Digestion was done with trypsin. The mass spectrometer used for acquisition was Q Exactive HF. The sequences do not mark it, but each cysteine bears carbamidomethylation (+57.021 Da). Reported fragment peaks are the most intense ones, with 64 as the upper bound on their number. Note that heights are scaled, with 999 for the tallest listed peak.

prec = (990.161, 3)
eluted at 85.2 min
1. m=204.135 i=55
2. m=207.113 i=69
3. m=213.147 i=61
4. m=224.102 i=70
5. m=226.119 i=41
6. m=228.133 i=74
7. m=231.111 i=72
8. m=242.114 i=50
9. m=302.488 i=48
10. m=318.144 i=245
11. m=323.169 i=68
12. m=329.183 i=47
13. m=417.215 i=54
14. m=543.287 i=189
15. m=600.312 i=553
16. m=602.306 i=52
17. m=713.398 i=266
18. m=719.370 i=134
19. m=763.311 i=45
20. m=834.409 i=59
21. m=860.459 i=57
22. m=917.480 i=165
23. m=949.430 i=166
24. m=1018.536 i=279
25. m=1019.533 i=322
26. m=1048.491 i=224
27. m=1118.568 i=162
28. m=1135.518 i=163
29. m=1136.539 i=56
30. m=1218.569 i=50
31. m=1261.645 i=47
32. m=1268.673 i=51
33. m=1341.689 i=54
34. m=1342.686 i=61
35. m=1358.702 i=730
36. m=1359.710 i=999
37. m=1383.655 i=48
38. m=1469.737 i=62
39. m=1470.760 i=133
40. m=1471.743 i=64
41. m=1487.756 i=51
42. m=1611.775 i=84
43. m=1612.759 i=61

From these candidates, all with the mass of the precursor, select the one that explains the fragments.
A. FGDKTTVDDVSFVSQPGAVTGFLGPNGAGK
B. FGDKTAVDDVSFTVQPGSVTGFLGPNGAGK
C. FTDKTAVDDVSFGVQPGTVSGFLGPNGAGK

Option B. Totals of matched b and y ions: 9 for A, 15 for B and 9 for C.

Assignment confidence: secure
Assignments:
  204.14 y2
  224.10 int(PGS-18)
  226.12 int(QP)
  228.13 int(VQ)
  242.11 int(PGS)
  329.18 int(TVQ)
  543.29 y6
  600.31 y7
  713.40 y8
  719.37 b7
  834.41 b8
  860.46 y9
  917.48 y10
  949.43 b9
  1018.54 y11
  1019.53 y11 iso1
  1048.49 b10
  1135.52 b11
  1261.65 y14
  1341.69 y15-17
  1342.69 y15-17 iso1
  1358.70 y15
  1359.71 y15 iso1
  1383.66 b13
  1469.74 y16-17